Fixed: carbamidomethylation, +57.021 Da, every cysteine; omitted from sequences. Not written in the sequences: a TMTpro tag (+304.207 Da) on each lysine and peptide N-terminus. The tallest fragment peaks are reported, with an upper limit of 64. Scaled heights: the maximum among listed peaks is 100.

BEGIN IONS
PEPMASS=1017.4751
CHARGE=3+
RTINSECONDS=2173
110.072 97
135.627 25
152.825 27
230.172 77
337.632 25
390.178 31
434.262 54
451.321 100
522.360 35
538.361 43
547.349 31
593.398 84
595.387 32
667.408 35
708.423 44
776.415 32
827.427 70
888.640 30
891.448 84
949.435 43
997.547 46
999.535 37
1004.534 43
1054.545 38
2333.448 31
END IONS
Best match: EINDDLSYQMDCHAVQCESK
Assignment confidence: 0.90
Not ruled out: -
PTMs: only the fixed ones | Matched intensity: 52% | Backbone bonds with an ion: 10 of 19 | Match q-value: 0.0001 | Taxon: Mus musculus
Labelled peaks:
- 451.321: y1
- 538.361: y2
- 667.408: y3
- 827.427: y4
- 1054.545: y6
- 434.262: b1
- 547.349: b2
- 776.415: b4
- 891.448: b5
- 1004.534: b6
- 110.072: H immonium

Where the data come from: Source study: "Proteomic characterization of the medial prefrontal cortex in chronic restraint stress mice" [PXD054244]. Organism: Mus musculus. Sample details: material: medial prefrontal cortex. Digestion enzyme: trypsin. What were the spectra measured on? Orbitrap Fusion Lumos.